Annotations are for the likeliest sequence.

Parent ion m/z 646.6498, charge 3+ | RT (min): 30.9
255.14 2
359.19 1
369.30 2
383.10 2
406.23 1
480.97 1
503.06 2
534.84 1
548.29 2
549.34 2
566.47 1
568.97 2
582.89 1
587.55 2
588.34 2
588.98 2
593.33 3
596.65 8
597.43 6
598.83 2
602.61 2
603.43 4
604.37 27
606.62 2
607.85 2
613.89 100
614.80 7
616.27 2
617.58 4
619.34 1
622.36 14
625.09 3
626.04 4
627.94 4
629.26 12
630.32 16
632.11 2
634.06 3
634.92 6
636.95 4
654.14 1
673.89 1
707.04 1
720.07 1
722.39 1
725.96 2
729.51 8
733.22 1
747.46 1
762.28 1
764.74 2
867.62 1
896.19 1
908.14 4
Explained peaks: y16^2 at 729.51, b7-H3PO4 at 622.36, precursor-H3PO4^3 at 613.89
Match: (ac)-S(ph)EAAPAAPAAAPPAEKAPAK (90%)
Mods: acetylation on the N-terminus and phosphorylation on S1 | Elemental formula: C82H133N22O30P | Theoretical neutral mass: 1936.9296 Da | Precursor mass error: -1.0 ppm | Intensity explained: 42% | Protein match: Histone H1.2 (H1-2, P15864) | Residues: 2-21 | Precursor neutral mass: 1936.928 Da

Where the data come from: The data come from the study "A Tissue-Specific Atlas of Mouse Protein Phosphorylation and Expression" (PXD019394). Sample source (organism): Mus musculus. Recorded for this sample: run type: fraction series; material: testis; extract: phosphopeptides, SCX-IMAC enrichment; fraction: 4. Digestion was done with trypsin. Fragmentation by CID; spectra measured on LTQ Orbitrap. The fragment scans are low resolution (about ±0.5 m/z).